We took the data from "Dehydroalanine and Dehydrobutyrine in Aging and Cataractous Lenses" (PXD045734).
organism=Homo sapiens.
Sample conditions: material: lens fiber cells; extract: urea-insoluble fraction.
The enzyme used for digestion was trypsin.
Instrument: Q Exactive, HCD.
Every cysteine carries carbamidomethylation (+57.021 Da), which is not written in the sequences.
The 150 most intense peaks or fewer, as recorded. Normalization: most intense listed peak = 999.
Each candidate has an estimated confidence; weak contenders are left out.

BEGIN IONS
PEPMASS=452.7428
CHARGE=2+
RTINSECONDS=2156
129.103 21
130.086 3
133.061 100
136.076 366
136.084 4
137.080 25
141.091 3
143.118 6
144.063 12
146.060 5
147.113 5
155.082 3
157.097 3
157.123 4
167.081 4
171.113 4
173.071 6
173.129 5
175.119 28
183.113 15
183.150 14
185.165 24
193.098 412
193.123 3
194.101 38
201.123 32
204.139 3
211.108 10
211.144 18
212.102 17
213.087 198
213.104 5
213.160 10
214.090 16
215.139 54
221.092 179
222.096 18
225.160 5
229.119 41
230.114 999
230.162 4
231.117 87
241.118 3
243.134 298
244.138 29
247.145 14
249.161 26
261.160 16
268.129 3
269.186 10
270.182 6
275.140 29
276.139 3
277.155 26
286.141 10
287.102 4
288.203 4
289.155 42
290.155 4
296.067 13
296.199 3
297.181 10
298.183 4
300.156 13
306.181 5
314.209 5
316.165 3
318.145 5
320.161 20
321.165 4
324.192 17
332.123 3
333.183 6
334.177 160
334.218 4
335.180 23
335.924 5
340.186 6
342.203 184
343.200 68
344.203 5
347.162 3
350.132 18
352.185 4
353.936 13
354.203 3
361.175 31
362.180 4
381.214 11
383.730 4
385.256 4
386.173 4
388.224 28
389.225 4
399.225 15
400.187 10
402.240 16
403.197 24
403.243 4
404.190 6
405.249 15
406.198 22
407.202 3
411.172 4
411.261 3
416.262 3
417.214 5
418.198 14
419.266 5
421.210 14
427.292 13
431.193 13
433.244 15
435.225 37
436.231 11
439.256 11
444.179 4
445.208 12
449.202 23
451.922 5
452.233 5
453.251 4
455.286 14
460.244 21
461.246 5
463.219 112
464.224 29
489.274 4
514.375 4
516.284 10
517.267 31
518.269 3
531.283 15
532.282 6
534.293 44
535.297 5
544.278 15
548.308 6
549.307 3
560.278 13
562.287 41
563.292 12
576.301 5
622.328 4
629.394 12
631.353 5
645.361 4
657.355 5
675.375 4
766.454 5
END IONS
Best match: GYLEVIPN
Confidence: 99%
Modified residues: none; Elemental formula: C42H65N9O13; Calculated monoisotopic mass: 903.4702 Da; Explained intensity: 81%; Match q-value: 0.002; Protein: Lengsin (LGSN, Q5TDP6); Location: 122-129; Residues whose order the peaks leave open: G1-Y2
Ion assignments:
ion	m/z
y1	133.061
y2	230.114
y3	343.200
b2	221.092
b3	334.177
b4	463.219
b5	562.287
b6	675.375
y2-H2O	212.102
y2-NH3	213.087
b3-H2O	316.165
b4-H2O	445.208
b5-H2O	544.278
b6-H2O	657.355
a2	193.098
a3	306.181
a4	435.225
a5	534.293
IP-CO internal	183.150
VI-CO internal	185.165
EV-CO internal	201.123
EV-H2O internal	211.108
IP internal	211.144
VI internal	213.160
LE-CO internal	215.139
EV internal	229.119
LE internal	243.134
YL-CO internal	249.161
YL internal	277.155
LEV-H2O internal	324.192
LEV internal	342.203
YLE internal	406.198
EVIP internal	439.256
LEVI internal	455.286
imm Y	136.076
imm Y isotope	137.080
a2 isotope	194.101
y2-H2O isotope	213.104
y2-NH3 isotope	214.090
b2 isotope	222.096
y2 isotope	231.117
LE internal isotope	244.138
b3 isotope	335.180
y3 isotope	344.203
YLE internal isotope	407.202
a4 isotope	436.231
b4 isotope	464.224
a5 isotope	535.297
b5 isotope	563.292